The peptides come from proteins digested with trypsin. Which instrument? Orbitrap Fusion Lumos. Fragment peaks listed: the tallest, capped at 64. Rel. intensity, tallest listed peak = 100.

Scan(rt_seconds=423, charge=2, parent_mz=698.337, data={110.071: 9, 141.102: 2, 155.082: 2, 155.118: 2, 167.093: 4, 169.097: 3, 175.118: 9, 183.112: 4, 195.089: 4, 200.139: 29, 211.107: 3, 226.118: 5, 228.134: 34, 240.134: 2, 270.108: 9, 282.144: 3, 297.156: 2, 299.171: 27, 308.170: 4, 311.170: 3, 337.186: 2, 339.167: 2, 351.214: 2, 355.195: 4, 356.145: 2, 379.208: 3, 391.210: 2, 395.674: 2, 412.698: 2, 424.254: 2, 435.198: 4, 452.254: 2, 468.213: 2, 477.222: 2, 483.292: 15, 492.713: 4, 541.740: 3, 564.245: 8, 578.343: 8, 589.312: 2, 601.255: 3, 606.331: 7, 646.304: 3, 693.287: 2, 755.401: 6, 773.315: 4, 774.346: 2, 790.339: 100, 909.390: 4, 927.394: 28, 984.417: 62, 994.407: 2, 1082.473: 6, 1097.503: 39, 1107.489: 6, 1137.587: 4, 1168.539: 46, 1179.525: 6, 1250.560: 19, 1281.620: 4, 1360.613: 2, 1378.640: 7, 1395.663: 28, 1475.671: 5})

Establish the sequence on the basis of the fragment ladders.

The precursor m/z of 698.337 at charge 2+ translates to a neutral mass of 1394.659 Da.

With water plus a proton (19.018) as the starting point, the y ladder from the C-terminus reads:
y1 175.118: +156.100 = R
y3 435.198: +260.080 = possibly E + M (order not shown)
y4 564.245: +129.047 = E
y5 693.287: +129.042 = E
y6 790.339: +97.052 = P
y7 927.394: +137.055 = H
y8 984.417: +57.023 = G
y9 1097.503: +113.086 = L/I
y10 1168.539: +71.036 = A
y11 1281.620: +113.081 = L/I
Gap from the last y ion to MH+: 114.05 = N

Stepping through the b ions from the N-terminus, beginning from a proton (1.007):
b2 228.134: +227.127 = possibly A + R, or L/I + N, or Q + V (order not shown)
b3 299.171: +71.037 = A
b ion 606.331: +307.160 = an unread stretch

Putting the steps together: NLALGHPEE[260.080]R. This is not a full sequence. L = Leu or Ile.

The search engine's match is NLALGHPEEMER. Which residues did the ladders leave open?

260.080 Da is ME, whose residues add up to 260.083.
The whole peptide comes to 1394.661 Da, against 1394.659 measured.

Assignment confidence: confident, 99%
Assignments: 110.07 (immonium H); 167.09 (GH-CO internal); 175.12 (y1); 195.09 (GH internal); 200.14 (a2); 211.11 (b2-NH3); 228.13 (b2); 282.14 (b3-NH3); 299.17 (b3); 308.17 (LGH internal); 356.15 (PEE internal); 379.21 (ALGH internal); 395.67 (y6(2+)); 435.20 (y3); 452.25 (b5-NH3); 492.71 (y8(2+)); 564.25 (y4); 578.34 (a6); 589.31 (b6-NH3); 606.33 (b6); 693.29 (y5); 773.32 (y6-NH3); 790.34 (y6); 909.39 (y7-H2O); 927.39 (y7); 984.42 (y8); 1097.50 (y9); 1168.54 (y10); 1281.62 (y11); 1395.66 (precursor)